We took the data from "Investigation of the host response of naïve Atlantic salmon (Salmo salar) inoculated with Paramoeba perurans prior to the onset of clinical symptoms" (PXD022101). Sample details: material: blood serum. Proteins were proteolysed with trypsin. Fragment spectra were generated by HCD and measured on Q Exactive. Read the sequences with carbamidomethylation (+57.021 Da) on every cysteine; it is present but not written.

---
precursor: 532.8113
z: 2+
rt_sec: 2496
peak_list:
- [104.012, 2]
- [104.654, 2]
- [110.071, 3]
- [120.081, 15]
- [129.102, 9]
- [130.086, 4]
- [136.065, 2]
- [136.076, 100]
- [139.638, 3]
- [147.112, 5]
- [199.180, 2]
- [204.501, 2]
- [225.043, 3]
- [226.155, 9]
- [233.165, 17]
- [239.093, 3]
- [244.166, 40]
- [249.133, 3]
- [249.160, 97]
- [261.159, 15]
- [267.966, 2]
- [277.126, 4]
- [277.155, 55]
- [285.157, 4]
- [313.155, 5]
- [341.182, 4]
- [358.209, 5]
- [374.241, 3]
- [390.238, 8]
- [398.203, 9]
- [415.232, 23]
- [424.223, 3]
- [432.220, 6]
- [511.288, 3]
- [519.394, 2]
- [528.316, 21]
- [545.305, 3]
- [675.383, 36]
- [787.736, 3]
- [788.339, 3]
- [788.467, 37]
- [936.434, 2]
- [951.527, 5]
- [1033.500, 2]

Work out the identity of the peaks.
120.081	immonium F
129.102	y1-H2O
130.086	y1-NH3
136.076	immonium Y
147.112	y1
226.155	y2-H2O
233.165	int(LF-CO)
244.166	y2
249.160	a2
261.159	int(LF)
277.155	b2
285.157	int(IGN)
341.182	y3-NH3
358.209	y3
374.241	int(LFI)
390.238	b3
398.203	y4-NH3
415.232	y4
424.223	int(YLF)
511.288	y5-NH3
528.316	y5
675.383	y6
788.467	y7
951.527	y8

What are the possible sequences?
LYLFIGNPK
Probability correct: 99%

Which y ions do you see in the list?
y1, y2, y3, y4, y5, y6, y7 and y8.

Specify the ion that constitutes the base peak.
m/z 136.076 = immonium Y; the immonium ion of tyrosine.

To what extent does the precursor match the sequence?
Using the theoretical m/z of 532.8106, one obtains an error of +1.3 ppm.